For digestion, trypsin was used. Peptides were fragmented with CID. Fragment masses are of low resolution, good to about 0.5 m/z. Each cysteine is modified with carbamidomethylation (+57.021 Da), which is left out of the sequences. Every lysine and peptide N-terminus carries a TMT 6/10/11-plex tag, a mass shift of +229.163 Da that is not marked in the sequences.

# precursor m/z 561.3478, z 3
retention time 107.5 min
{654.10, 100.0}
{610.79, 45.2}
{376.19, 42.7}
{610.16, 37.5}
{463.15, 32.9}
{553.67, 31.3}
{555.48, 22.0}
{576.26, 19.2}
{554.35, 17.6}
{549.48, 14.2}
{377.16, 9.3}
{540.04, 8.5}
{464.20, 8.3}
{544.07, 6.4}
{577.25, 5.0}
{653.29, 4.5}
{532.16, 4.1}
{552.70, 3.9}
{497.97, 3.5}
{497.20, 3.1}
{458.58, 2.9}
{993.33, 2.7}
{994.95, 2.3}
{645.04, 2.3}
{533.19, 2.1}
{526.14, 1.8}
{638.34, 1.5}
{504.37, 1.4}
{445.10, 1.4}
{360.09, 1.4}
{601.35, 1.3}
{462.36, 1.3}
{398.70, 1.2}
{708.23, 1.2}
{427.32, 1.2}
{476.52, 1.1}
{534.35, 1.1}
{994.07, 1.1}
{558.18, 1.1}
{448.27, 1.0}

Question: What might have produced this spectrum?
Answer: AFFLLDGILSK
Reliability: very strong, 99%
Also possible: none close

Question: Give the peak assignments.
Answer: y1 at 376.19, y1 isotope at 377.16, y2 at 463.15, y2 isotope at 464.20, b7 2+ at 497.20, b8 2+ at 553.67, parent-H2O 3+ at 555.48, y3 at 576.26, b9 2+ at 610.79, b10-H2O 2+ at 645.04, b10 2+ at 654.10, b7 at 993.33

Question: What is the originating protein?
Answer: Hepatocyte growth factor receptor (Met, P16056), residues 818 to 828.

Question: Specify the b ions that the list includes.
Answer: b7, b8, b9 and b10.

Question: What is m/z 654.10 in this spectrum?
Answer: Ion: b10 2+. m/z: 654.10. Corresponds to the first 10 residues (AFFLLDGILS), charge 2+.